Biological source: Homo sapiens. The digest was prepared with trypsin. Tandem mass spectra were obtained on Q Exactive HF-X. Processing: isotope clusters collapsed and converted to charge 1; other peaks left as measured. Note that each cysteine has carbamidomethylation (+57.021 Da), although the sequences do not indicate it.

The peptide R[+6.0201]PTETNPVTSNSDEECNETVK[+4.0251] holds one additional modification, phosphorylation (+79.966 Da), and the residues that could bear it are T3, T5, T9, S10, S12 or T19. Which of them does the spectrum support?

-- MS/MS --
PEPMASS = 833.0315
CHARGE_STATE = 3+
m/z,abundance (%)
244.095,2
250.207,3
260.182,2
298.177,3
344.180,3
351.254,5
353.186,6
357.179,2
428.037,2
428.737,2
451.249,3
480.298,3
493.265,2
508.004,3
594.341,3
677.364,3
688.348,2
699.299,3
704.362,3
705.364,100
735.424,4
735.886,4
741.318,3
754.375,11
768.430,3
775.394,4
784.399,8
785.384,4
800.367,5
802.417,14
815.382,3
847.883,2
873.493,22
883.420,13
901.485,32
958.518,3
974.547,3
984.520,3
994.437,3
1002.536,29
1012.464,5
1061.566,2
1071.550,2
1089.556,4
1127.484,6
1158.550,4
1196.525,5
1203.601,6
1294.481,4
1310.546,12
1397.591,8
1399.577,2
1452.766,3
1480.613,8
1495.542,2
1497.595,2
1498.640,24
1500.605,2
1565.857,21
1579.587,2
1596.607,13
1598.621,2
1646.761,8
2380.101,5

Compatible with b10 at 1089.556, b11 at 1203.601 and y10 at 1294.481: S12. Not compatible: S10. A modification at S12 accounts for b9 at 1002.536, b10 at 1089.556 and b11 at 1203.601, whereas one at T9 does not. The site that agrees with b6 at 705.364, b8 at 901.485 and b9 at 1002.536 is S12 and not T5. The site is S12, and the peptide is written R[+6.0201]PTETNPVTSNS[+79.9663]DEECNETVK[+4.0251].

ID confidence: 99%
Peak assignments: 244.095: internal-NE, 250.207: y2, 260.182: b2, 298.177: internal-PVT, 344.180: b6-18^2, 351.254: y3, 353.186: b6^2, 451.249: b8^2, 480.298: y4, 594.341: y5, 677.364: a6, 699.299: y12-98^2, 705.364: b6, 754.375: y6, 784.399: b7-18, 785.384: b7-17, 800.367: p-98^3, 802.417: b7, 847.883: y15-98^2, 873.493: a8, 883.420: y7, 901.485: b8, 984.520: b9-18, 994.437: y8-18, 1002.536: b9, 1012.464: y8, 1061.566: a10, 1071.550: b10-18, 1089.556: b10, 1127.484: y9, 1203.601: b11, 1294.481: y10, 1310.546: y11-98, 1397.591: y12-98, 1498.640: y13-98, 1579.587: y13-17, 1596.607: y13